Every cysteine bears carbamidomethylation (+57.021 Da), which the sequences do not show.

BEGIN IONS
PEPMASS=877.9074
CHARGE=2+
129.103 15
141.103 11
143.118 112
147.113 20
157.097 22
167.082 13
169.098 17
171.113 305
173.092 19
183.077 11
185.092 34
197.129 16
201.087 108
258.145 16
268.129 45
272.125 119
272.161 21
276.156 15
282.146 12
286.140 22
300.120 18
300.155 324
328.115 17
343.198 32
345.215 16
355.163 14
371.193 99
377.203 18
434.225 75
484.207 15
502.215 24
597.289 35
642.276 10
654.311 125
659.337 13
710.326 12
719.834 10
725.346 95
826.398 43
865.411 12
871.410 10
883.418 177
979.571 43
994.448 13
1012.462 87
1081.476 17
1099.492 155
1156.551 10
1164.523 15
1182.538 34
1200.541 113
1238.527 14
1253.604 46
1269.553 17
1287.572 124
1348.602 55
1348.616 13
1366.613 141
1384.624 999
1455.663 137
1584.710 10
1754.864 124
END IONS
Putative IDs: {"VAEAPSTSEGTAGYGTEK": "99%"}
Elemental formula: C73H115N19O31
Precursor mass error: -0.2 ppm
Share of listed intensity explained: 89%
Source protein: Uncharacterized protein (SMACR_06292, A0A8S8ZWH9)
Protein's organism: Sordaria macrospora
Observed mass: 1753.800 Da
Order taken from the database: V1-A2
Annotation: y1 = 147.113, y2 = 276.156, y3 = 377.203, y4 = 434.225, y5 = 597.289, y6 = 654.311, y7 = 725.346, y8 = 826.398, y9 = 883.418, y10 = 1012.462, y11 = 1099.492, y12 = 1200.541, y13 = 1287.572, y14 = 1384.624, y15 = 1455.663, y16 = 1584.710, b2 = 171.113, b3 = 300.155, b4 = 371.193, y1-H2O = 129.103, y2-H2O = 258.145, y9-H2O = 865.411, y10-H2O = 994.448, y11-H2O = 1081.476, y12-H2O = 1182.538, y13-H2O = 1269.553, y14-H2O = 1366.613, b3-H2O = 282.146, a2 = 143.118, a3 = 272.161, a4 = 343.198, AP-CO internal = 141.103, PS-CO internal = 157.097, PS-H2O internal = 167.082, AP internal = 169.098, TA internal = 173.092, AE-H2O internal = 183.077, PS internal = 185.092, AE internal = 201.087, PST-H2O internal = 268.129, AEA internal = 272.125, PST internal = 286.140, PSTSE internal = 502.215

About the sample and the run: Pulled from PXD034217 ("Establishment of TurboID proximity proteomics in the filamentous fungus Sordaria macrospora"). The sample was sourced from Sordaria macrospora. The study establishes TurboID-based proximity labeling (BioID) in the filamentous fungus Sordaria macrospora, using the STRIPAK complex interactor SCI1 as bait. Four biological replicates of a deletion strain complemented with SCI1-TurboID and four of a control strain expressing free TurboID were biotin-boosted, and biotinylated proteins were affinity-enriched and quantified label-free. The sample: material: mycelium; medium: Sordaria Westergaard's medium with 50 nM biotin and 40 mg/L arginine; time: 4 days growth; treatment: biotin boost 10 µM, 30 min; extract: biotin affinity purification (Strep-Tactin). Digest: trypsin. Run on Q Exactive HF. Fragment m/z values are singly charged equivalents where a charge could be assigned, and as recorded otherwise.